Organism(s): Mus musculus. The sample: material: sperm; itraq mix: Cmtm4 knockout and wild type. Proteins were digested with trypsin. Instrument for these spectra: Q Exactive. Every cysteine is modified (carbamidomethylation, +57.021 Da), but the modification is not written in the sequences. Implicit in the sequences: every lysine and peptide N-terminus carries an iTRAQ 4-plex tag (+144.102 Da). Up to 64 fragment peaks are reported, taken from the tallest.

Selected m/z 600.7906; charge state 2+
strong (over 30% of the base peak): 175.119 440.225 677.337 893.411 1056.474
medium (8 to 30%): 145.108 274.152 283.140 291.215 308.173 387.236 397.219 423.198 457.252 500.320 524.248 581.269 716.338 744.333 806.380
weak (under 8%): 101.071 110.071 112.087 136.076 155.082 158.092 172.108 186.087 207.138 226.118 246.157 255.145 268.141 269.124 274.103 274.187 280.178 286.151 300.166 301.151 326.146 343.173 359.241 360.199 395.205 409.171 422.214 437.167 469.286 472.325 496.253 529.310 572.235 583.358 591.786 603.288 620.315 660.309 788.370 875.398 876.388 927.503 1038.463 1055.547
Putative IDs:
1. YSEGYPGQR - 99%
Error: -2.2 ppm; Share of listed intensity explained: 62%; Bond coverage: 7 of 8; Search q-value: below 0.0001; Species: Mus musculus; Observed mass: 1199.567 Da; Order not shown by the fragments: G7-Q8
Peak identities:
| m/z | ion |
|---|---|
| 101.071 | Imm-Q |
| 112.087 | Imm-R-17 |
| 136.076 | Imm-Y |
| 145.108 | intact tag |
| 155.082 | internal PG |
| 158.092 | y_1-17 |
| 175.119 | y_1 |
| 186.087 | internal GQ |
| 274.103 | internal SEG |
| 280.178 | a_1 |
| 283.140 | internal PGQ |
| 286.151 | y_2-17 |
| 308.173 | b_1 |
| 343.173 | y_3-17 |
| 360.199 | y_3 |
| 395.205 | b_2 |
| 437.167 | internal SEGY |
| 440.225 | y_4-17 |
| 457.252 | y_4 |
| 496.253 | a_3 |
| 524.248 | b_3 |
| 581.269 | b_4 |
| 591.786 | p-18^2 |
| 603.288 | y_5-17 |
| 620.315 | y_5 |
| 660.309 | y_6-17 |
| 677.337 | y_6 |
| 716.338 | a_5 |
| 744.333 | b_5 |
| 788.370 | y_7-18 |
| 806.380 | y_7 |
| 875.398 | y_8-18 |
| 876.388 | y_8-17 |
| 893.411 | y_8 |